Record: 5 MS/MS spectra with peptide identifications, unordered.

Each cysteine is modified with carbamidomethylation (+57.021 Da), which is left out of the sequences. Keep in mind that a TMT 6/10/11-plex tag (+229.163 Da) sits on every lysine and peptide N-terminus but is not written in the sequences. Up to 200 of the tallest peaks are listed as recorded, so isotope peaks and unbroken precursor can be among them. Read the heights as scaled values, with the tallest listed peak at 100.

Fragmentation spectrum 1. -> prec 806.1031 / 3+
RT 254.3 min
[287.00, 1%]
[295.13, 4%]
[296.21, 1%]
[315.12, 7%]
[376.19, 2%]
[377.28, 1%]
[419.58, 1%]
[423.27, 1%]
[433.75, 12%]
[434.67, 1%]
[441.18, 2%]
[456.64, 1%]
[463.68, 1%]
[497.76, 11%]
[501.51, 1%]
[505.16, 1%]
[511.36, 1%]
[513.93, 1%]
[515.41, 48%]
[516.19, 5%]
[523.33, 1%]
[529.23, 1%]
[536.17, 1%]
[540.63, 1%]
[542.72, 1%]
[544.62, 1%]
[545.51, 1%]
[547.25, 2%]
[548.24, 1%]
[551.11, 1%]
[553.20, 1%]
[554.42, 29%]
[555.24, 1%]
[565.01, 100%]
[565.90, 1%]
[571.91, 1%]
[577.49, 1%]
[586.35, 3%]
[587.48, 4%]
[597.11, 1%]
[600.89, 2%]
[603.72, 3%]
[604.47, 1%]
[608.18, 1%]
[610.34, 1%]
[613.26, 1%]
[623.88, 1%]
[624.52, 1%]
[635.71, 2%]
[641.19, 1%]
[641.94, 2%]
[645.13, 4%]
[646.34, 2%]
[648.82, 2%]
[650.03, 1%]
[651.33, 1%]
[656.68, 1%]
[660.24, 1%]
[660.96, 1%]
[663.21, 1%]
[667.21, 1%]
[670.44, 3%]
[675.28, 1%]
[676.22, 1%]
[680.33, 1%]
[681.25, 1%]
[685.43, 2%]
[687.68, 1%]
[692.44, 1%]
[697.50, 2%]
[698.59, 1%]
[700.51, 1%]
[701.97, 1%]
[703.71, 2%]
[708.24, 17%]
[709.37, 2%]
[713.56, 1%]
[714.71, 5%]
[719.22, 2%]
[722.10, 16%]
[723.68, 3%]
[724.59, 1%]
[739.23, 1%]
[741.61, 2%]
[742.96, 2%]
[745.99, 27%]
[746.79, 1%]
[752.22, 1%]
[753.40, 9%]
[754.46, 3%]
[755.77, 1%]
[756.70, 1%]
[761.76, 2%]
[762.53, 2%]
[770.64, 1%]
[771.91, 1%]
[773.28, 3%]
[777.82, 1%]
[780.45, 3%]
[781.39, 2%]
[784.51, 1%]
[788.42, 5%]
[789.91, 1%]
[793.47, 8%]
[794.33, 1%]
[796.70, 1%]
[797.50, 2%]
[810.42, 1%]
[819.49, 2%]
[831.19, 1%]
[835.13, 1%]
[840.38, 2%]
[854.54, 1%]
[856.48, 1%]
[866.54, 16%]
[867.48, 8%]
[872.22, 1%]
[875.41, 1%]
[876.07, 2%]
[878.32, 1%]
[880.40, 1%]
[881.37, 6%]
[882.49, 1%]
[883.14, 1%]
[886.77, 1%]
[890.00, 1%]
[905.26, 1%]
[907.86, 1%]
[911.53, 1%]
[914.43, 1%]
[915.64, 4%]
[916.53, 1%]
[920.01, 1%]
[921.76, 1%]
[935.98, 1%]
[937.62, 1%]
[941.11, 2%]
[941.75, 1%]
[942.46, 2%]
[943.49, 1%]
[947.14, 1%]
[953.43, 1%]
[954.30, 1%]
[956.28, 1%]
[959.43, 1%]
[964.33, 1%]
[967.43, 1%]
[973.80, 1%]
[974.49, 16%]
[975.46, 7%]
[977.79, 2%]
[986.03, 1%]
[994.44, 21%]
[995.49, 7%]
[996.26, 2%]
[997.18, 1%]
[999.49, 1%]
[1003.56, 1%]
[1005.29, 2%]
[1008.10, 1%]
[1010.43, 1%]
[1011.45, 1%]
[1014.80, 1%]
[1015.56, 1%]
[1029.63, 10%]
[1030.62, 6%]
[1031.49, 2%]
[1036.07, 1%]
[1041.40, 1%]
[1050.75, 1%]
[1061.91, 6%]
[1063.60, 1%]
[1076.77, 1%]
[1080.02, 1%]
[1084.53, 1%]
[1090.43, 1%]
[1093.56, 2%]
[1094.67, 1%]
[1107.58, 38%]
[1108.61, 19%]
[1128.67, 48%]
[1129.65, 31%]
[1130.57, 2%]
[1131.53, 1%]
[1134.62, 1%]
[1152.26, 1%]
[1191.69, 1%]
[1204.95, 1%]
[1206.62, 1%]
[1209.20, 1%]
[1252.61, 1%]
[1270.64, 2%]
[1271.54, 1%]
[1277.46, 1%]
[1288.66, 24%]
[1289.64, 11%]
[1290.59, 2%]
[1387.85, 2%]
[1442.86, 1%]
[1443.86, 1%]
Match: IVPVDIYVPGCPPTAEALLY [90%]
Peaks accounted for:
y(2): 295.13
b(6)++: 433.75
b(7)++: 515.41
b(8)++: 565.01
b(11)++: 722.10
b(5): 753.40
b(5) M+1: 754.46
y(7): 780.45
b(6): 866.54
b(6) M+1: 867.48
y(9): 974.49
y(9) M+1: 975.46
b(7): 1029.63
b(7) M+1: 1030.62
b(8): 1128.67
b(8) M+1: 1129.65
y(12): 1288.66
y(12) M+1: 1289.64

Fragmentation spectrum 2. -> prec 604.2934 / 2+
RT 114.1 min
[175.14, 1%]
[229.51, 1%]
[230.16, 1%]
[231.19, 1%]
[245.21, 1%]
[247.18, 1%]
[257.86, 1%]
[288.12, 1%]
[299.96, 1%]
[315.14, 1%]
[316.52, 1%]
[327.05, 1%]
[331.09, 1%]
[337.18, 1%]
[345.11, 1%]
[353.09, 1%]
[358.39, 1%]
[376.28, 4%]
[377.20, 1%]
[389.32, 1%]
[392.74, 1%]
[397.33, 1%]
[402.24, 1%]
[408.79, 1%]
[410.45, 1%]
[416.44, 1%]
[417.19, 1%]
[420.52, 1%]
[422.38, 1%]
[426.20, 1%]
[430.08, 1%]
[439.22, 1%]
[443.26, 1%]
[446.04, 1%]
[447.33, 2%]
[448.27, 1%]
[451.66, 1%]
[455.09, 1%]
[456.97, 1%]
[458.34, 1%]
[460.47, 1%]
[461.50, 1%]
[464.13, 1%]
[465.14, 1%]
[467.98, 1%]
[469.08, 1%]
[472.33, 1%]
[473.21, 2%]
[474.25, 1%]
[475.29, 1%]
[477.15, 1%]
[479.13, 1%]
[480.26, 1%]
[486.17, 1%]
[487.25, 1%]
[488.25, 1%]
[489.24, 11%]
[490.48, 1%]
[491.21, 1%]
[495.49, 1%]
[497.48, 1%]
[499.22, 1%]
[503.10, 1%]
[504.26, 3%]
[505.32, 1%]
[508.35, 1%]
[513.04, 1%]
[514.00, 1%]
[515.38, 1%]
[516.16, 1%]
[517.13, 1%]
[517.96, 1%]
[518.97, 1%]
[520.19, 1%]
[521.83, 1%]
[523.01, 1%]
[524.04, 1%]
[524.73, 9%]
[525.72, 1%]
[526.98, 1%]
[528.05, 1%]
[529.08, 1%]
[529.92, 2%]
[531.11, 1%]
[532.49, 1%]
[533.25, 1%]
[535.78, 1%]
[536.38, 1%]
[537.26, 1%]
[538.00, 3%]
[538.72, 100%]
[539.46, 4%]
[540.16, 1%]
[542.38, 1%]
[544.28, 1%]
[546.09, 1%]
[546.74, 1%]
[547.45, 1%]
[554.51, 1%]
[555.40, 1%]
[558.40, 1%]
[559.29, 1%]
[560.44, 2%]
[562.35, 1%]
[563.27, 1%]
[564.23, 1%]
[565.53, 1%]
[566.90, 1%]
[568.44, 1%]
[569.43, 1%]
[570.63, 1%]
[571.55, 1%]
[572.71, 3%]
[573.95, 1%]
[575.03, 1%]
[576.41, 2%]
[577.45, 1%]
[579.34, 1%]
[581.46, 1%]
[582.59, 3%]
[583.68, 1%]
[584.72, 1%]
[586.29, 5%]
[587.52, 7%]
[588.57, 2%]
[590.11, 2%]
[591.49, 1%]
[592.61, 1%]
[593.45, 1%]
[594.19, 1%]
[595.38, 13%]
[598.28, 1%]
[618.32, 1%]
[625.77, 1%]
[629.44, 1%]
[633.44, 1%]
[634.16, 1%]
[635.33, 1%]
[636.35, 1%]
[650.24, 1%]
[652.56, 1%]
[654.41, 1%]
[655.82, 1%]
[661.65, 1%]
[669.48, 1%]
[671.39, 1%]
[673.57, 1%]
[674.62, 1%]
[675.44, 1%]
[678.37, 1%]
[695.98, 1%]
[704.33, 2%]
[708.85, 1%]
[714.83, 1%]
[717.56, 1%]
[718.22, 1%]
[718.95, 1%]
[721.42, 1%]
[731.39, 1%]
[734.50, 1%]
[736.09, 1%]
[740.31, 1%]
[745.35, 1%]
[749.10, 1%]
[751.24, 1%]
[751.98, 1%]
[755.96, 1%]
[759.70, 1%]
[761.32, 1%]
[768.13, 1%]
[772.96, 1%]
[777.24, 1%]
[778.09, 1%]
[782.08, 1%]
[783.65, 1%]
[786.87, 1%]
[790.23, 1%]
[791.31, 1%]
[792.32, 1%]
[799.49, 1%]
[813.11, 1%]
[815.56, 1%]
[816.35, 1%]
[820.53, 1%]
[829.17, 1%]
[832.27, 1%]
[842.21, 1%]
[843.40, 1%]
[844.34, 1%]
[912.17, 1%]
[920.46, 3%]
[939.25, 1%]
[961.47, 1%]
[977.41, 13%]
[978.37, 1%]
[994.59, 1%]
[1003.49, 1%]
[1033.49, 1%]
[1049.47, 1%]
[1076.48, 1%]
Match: GECQSEGVL [90%]
Peaks accounted for:
y(5): 504.26
y(5) M+1: 505.32
precursor-H2O++: 595.38
b(6): 920.46
b(7): 977.41
b(7) M+1: 978.37

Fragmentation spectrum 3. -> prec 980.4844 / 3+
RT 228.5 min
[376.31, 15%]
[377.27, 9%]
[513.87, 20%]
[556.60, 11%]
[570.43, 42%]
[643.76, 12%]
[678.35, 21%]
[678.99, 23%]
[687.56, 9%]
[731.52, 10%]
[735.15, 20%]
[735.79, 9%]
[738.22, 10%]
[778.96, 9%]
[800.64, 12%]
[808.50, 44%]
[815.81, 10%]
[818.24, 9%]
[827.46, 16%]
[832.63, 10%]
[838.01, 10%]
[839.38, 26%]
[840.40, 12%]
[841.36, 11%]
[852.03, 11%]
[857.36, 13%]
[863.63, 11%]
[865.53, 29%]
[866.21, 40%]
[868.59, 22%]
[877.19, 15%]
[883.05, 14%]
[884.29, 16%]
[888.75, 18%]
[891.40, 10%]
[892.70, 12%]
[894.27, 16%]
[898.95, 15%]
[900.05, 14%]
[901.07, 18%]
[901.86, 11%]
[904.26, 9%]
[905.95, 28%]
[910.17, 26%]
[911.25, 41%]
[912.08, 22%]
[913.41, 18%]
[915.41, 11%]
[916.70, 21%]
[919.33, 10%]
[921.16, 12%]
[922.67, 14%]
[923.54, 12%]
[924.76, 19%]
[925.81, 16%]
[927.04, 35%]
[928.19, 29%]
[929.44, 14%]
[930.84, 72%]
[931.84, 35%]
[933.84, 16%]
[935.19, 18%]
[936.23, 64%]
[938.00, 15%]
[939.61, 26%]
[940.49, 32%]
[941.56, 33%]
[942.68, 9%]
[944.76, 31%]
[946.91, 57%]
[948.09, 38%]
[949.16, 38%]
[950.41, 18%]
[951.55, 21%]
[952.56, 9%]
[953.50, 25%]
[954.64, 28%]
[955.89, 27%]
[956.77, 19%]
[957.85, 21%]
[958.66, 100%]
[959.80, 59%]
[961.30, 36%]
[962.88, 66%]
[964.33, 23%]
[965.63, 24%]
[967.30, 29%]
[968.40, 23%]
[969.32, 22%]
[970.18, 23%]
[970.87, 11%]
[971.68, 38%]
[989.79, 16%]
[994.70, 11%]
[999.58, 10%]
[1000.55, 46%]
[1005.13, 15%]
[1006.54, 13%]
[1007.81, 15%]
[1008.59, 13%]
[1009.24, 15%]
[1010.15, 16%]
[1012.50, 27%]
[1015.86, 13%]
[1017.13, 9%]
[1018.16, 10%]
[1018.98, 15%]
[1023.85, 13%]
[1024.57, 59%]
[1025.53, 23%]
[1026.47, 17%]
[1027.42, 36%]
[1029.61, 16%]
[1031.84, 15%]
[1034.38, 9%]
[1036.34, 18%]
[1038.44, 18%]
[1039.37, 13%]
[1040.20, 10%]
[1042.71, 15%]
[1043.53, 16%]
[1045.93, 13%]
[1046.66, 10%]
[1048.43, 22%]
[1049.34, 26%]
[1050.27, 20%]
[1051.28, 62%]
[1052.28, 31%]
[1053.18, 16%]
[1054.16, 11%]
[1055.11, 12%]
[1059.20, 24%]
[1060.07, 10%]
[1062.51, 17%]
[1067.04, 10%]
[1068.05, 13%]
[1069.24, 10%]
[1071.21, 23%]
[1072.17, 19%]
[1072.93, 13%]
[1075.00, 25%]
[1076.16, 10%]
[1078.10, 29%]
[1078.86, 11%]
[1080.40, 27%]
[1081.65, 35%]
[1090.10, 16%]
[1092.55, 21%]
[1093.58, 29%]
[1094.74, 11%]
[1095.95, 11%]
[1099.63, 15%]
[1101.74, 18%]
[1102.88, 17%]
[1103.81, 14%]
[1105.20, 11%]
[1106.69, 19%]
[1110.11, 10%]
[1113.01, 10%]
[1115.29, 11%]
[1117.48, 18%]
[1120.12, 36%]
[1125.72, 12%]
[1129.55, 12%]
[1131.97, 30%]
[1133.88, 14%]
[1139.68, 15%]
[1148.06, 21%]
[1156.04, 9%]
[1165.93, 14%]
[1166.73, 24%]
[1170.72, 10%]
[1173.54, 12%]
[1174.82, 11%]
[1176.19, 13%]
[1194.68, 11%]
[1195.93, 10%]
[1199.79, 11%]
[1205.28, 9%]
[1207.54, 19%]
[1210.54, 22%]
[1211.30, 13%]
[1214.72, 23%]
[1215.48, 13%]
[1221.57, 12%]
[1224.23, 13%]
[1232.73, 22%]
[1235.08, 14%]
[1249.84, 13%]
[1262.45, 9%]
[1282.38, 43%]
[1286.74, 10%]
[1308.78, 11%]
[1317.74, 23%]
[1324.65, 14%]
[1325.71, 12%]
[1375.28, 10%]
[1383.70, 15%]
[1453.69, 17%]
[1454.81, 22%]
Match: VAHNFNNLFSIENWGGATFDVAMR [99%]
Peaks accounted for:
b(8)++: 570.43
y(6): 738.22
b(12)++: 808.50
y(15)++: 827.46
y(7): 839.38
y(7) M+1: 840.40
y(16)++: 901.07
b(14)++: 958.66
y(10): 1024.57
y(10) M+1: 1025.53
b(17)++: 1051.28
b(18)++: 1101.74
b(8): 1139.68
y(11): 1210.54
b(20)++: 1232.73
b(21)++: 1282.38
b(9): 1286.74
y(12): 1324.65
y(12) M+1: 1325.71
y(13): 1453.69

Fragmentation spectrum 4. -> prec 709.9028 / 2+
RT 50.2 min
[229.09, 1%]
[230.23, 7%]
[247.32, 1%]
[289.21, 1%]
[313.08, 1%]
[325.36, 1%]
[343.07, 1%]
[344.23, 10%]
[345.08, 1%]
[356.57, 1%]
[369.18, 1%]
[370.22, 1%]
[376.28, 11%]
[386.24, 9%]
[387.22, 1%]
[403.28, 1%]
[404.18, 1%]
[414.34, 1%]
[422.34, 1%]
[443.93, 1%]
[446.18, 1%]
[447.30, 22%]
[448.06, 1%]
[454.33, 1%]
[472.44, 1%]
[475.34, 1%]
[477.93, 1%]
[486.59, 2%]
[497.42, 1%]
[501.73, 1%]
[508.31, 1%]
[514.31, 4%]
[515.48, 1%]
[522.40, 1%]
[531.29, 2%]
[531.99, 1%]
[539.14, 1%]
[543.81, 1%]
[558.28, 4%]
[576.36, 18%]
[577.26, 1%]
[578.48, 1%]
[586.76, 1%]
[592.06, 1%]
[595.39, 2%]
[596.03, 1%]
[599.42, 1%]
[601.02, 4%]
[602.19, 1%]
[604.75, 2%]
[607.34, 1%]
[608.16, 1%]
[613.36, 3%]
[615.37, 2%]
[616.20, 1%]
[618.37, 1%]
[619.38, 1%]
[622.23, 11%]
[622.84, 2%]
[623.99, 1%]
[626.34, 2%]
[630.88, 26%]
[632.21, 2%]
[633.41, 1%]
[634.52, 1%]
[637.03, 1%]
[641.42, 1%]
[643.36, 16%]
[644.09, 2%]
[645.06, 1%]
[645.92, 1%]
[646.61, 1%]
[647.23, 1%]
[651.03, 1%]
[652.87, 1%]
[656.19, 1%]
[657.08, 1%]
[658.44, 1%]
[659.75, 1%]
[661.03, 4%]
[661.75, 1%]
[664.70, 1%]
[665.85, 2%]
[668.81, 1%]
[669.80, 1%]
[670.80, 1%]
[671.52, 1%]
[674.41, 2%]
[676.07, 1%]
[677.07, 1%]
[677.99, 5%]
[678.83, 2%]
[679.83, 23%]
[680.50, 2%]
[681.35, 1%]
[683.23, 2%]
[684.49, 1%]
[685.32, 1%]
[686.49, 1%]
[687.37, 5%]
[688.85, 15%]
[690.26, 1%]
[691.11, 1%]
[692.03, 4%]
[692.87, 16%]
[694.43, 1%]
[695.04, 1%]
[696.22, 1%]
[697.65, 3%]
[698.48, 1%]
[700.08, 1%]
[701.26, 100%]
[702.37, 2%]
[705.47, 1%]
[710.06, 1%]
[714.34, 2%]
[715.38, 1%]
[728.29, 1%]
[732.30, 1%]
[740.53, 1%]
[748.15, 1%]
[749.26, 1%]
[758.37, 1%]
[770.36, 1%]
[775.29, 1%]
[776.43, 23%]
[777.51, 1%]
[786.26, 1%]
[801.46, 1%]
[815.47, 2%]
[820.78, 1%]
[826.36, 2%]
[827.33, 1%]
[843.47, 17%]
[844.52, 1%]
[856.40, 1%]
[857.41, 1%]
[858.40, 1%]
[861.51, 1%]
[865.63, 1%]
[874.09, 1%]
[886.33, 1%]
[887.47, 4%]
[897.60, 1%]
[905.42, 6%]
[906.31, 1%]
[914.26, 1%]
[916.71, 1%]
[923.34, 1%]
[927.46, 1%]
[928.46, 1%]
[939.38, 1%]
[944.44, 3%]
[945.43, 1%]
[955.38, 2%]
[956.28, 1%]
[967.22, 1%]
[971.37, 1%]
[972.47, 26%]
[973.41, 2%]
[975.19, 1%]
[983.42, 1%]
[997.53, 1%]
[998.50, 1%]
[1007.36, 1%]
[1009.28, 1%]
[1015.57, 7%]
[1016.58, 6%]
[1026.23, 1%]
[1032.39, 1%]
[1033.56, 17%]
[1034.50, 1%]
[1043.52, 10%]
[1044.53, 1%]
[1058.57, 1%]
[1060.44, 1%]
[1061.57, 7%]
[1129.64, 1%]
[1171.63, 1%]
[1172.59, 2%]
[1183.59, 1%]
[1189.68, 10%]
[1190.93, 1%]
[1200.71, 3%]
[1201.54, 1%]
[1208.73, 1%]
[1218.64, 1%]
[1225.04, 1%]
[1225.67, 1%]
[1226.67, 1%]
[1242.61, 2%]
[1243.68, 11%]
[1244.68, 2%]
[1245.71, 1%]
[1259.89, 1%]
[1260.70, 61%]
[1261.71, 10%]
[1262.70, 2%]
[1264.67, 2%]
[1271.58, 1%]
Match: RQEAEEAK [99%]
Peaks accounted for:
y(4)-H2O++: 344.23
y(1): 376.28
b(1): 386.24
b(1) M+1: 387.22
y(2): 447.30
b(2): 514.31
b(2) M+1: 515.48
y(3)-H2O: 558.28
y(3): 576.36
y(3) M+1: 577.26
a(3): 615.37
b(3): 643.36
y(4)-H2O: 687.37
precursor-H2O++: 701.26
b(4): 714.34
b(4) M+1: 715.38
y(5): 776.43
y(5) M+1: 777.51
a(5): 815.47
b(5): 843.47
b(5) M+1: 844.52
y(6)-H2O: 887.47
y(6): 905.42
y(6) M+1: 906.31
a(6): 944.44
b(6): 972.47
b(6) M+1: 973.41
y(7): 1033.56
y(7) M+1: 1034.50
b(7): 1043.52
b(7) M+1: 1044.53

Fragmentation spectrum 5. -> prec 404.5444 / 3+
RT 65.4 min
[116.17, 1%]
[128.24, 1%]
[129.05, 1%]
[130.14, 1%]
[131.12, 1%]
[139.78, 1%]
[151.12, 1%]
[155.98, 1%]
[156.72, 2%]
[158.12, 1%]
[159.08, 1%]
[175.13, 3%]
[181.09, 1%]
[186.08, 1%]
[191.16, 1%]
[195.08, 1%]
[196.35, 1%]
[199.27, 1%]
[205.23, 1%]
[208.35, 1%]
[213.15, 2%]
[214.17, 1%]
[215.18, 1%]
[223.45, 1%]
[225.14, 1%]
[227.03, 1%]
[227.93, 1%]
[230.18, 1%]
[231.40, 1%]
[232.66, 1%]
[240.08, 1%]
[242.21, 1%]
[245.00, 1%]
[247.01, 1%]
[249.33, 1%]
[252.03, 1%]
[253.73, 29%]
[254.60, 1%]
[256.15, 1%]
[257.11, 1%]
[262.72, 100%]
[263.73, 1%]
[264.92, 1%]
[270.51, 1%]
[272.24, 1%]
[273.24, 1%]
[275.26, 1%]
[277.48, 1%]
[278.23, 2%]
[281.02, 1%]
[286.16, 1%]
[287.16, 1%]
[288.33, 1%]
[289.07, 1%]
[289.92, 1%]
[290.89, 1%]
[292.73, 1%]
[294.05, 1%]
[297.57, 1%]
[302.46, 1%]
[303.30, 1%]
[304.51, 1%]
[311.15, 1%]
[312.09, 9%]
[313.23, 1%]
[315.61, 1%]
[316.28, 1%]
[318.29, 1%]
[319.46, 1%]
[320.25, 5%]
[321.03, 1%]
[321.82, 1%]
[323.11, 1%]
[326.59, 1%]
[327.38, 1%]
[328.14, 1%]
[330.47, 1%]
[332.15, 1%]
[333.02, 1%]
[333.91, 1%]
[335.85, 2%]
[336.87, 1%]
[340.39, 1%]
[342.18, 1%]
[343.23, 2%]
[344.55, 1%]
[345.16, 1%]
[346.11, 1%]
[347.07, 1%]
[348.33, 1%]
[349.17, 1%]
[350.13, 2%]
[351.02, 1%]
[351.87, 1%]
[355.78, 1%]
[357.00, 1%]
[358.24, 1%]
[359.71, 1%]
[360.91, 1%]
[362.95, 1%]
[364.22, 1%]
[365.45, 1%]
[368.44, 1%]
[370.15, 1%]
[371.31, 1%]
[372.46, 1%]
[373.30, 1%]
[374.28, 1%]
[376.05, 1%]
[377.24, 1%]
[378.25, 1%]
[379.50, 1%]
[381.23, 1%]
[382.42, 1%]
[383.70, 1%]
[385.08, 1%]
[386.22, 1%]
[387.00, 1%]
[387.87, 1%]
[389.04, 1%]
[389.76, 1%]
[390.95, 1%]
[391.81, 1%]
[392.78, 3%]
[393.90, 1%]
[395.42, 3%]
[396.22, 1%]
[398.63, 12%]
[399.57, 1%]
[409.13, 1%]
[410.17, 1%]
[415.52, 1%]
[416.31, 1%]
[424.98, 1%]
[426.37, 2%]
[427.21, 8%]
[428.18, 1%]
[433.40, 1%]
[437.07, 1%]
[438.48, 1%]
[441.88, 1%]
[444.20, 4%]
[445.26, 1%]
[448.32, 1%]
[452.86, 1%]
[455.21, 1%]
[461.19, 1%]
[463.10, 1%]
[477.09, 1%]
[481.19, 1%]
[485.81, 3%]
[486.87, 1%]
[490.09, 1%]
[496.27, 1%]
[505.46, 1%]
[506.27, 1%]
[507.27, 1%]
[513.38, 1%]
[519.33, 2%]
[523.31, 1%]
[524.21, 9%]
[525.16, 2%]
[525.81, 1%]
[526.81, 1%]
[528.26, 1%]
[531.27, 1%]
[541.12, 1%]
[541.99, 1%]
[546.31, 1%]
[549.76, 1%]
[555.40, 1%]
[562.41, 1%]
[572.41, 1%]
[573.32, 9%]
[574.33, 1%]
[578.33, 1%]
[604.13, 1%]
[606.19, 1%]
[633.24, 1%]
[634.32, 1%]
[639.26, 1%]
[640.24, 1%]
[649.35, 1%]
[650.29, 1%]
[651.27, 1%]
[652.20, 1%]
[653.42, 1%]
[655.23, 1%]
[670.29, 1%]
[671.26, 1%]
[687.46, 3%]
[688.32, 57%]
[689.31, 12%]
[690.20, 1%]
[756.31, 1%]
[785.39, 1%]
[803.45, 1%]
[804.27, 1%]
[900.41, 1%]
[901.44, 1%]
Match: LTEDPN(+0.98)HR [98%]
Peaks accounted for:
y(2)++: 156.72
y(1): 175.13
y(4)-H2O++: 253.73
y(4)++: 262.72
y(2): 312.09
y(5)++: 320.25
precursor-H2O+++: 398.63
y(3): 427.21
y(3) M+1: 428.18
b(2): 444.20
b(2) M+1: 445.26
y(4): 524.21
y(4) M+1: 525.16
b(3): 573.32
b(3) M+1: 574.33
b(4): 688.32
b(4) M+1: 689.31

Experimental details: The sample was taken from Rattus norvegicus. The sample: strain: Han Wistar (RjHan:WI); time: 12 weeks on diet; diet: CDAA and CSAA animals mixed in one TMT plex. Protease: trypsin. The mass spectrometer used was Orbitrap Fusion Lumos, with CID as the fragmentation method. Fragment m/z values are accurate only to about 0.5.